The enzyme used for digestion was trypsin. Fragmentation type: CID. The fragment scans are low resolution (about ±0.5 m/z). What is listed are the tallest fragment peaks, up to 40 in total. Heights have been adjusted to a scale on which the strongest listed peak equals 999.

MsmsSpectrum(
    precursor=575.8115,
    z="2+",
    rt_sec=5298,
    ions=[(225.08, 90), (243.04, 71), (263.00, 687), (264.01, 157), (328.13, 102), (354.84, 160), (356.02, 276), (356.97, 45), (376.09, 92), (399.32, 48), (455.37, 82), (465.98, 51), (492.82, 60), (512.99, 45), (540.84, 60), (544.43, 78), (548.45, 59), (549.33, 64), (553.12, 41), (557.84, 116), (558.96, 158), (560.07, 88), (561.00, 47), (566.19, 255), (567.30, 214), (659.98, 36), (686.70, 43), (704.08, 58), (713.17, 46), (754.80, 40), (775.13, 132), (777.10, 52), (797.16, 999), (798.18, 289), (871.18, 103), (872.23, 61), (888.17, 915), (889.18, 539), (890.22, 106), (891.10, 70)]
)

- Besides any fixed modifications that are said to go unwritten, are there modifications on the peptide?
  No reportable modification.

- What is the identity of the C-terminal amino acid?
  That is phenylalanine (F).

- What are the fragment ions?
  y2 +PF at 263.00; b6 at 704.08; b8 +AI at 888.17; b2-H2O at 243.04; b8-NH3 at 871.18; y3 or b3 at 376.09; y7 or b7 at 775.13; b8 isotope at 889.18

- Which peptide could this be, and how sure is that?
  FLDTNLAIPF (prob. 0.98)

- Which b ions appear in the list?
  b6 and b8.

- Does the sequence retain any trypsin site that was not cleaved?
  Zero.

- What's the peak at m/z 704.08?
  m/z 704.08 is due to b6, that is, the first 6 residues (FLDTNL), charge 1+.